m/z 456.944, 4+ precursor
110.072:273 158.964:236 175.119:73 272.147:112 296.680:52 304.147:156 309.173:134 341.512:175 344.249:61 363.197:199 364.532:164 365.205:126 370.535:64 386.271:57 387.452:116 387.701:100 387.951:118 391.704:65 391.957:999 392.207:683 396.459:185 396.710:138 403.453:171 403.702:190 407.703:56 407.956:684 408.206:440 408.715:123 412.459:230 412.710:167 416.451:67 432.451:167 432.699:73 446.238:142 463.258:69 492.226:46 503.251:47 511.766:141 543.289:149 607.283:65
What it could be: {"(+229.16)-RHS(+79.97)HSHS(+79.97)PM(+15.99)STR": 0.80, "(+229.16)-RHS(+79.97)HS(+79.97)HSPM(+15.99)STR": 0.15}
Localization is not certain.
Species: Mus musculus
Neutral mass: 1823.747 Da
Fragment annotation (best match):
110.072  Imm-H
363.197  y3
432.451  prec-98^4
304.147  y5^2
543.289  y5-64
446.238  y4-64
365.205  b4-98^2
272.147  y5-64^2
175.119  y1
432.699  prec-98^4 iso1
607.283  y5
386.271  b1
296.680  b3-98^2
492.226  y4-18

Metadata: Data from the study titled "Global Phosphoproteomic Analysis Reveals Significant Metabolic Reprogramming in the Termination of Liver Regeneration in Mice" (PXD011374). The sample comes from Mus musculus. The study maps protein phosphorylation in mouse liver at day 5 after partial hepatectomy, the termination phase of liver regeneration. It compares this with control liver. Samples were TMT-labelled and pooled, fractionated by high-pH reverse-phase chromatography, and phosphopeptides were enriched before LC-MS/MS. Proteins were cut into peptides with trypsin. Acquired on Q Exactive Plus with HCD.